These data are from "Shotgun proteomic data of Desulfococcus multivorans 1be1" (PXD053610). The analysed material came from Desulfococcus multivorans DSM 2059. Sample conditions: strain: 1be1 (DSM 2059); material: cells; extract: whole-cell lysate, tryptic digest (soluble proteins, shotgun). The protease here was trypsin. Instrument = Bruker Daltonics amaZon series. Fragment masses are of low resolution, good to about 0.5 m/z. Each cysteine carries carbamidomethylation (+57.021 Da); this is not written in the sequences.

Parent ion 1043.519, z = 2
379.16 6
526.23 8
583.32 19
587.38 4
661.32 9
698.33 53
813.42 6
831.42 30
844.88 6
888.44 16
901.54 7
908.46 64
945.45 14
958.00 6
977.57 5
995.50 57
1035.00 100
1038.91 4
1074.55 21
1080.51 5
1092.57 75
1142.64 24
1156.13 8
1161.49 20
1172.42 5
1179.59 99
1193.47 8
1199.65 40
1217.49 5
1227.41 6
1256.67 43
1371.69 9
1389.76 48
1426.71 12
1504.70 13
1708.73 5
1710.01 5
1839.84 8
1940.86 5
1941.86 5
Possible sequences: {"GDLIMMGIGGFSPLNGFMTK": "99%"}
Elemental formula: C93H148N22O26S3 | Calculated monoisotopic mass: 2085.0097 Da | Share of listed intensity explained: 56% | Bonds covered: 11 of 19 | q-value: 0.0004 | Source protein: sulfate adenylyltransferase (dsmv_0589, S7UPF0) | Taxon: Desulfococcus multivorans | Observed mass: 2085.023 Da
Marked peaks:
379.16 6 y3
526.23 8 y4
583.32 19 y5
587.38 4 n/a
661.32 9 b6
698.33 53 n/a
813.42 6 b8-18
831.42 30 b8
844.88 6 y16(2+)
888.44 16 b9
901.54 7 n/a
908.46 64 n/a
945.45 14 b10
958.00 6 n/a
977.57 5 y9-17
995.50 57 n/a
1035.00 100 precursor-18(2+)
1038.91 4 n/a
1074.55 21 b11-18
1080.51 5 n/a
1092.57 75 b11
1142.64 24 n/a
1156.13 8 n/a
1161.49 20 b12-18
1172.42 5 n/a
1179.59 99 b12
1193.47 8 n/a
1199.65 40 n/a
1217.49 5 n/a
1227.41 6 n/a
1256.67 43 n/a
1371.69 9 b14-18
1389.76 48 b14
1426.71 12 n/a
1504.70 13 n/a
1708.73 5 n/a
1710.01 5 n/a
1839.84 8 n/a
1940.86 5 n/a
1941.86 5 n/a